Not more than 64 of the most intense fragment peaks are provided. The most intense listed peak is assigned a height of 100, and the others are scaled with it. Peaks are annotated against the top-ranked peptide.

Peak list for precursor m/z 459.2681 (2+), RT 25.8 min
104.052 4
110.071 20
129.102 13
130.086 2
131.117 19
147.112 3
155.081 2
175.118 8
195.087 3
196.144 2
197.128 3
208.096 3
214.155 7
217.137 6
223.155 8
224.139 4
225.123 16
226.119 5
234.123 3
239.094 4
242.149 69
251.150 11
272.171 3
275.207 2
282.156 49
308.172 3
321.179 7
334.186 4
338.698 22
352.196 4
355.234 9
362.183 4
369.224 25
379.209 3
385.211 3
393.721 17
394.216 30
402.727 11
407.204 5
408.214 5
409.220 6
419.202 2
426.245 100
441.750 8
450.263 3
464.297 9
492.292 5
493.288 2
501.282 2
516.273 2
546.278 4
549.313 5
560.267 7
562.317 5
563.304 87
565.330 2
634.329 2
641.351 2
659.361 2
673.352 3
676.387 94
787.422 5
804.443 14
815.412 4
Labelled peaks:
| m/z | ion |
|---|---|
| 110.071 | imm H |
| 155.081 | GP internal |
| 175.118 | y1 |
| 195.087 | HG internal |
| 214.155 | a2 |
| 223.155 | LH-CO internal |
| 224.139 | b2-H2O |
| 225.123 | b2-NH3 |
| 242.149 | b2 |
| 251.150 | LH internal |
| 272.171 | y2 |
| 282.156 | y5^2 |
| 308.172 | LHG internal |
| 338.698 | y6^2 |
| 352.196 | y3-NH3 |
| 355.234 | b3 |
| 369.224 | y3 |
| 379.209 | QLH internal |
| 394.216 | y7-NH3^2 |
| 402.727 | y7^2 |
| 409.220 | y4-NH3 |
| 426.245 | y4 |
| 450.263 | p-H2O^2 |
| 464.297 | a4 |
| 492.292 | b4 |
| 546.278 | y5-NH3 |
| 549.313 | b5 |
| 563.304 | y5 |
| 659.361 | y6-NH3 |
| 676.387 | y6 |
| 787.422 | y7-NH3 |
| 804.443 | y7 |
Putative peptide: IQLHGPPR
How sure: high
Formula: C41H68N14O10 | Calculated mass: 916.5243 Da | Share of listed intensity explained: 81% | Protein's organism: Homo sapiens | Specificity: one end was not made by the enzyme

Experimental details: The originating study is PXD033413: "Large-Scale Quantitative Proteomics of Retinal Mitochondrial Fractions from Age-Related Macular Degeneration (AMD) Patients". Taxon: Homo sapiens. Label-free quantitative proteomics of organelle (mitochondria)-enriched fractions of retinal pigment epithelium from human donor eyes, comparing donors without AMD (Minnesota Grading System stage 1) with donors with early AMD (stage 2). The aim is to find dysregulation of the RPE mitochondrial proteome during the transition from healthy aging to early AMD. Experimental condition: material: retinal pigment epithelium, organelle-enriched fraction; clinical group: no AMD (Minnesota Grading System stage 1). Enzyme used for proteolysis: trypsin. Which instrument? Orbitrap Fusion Lumos.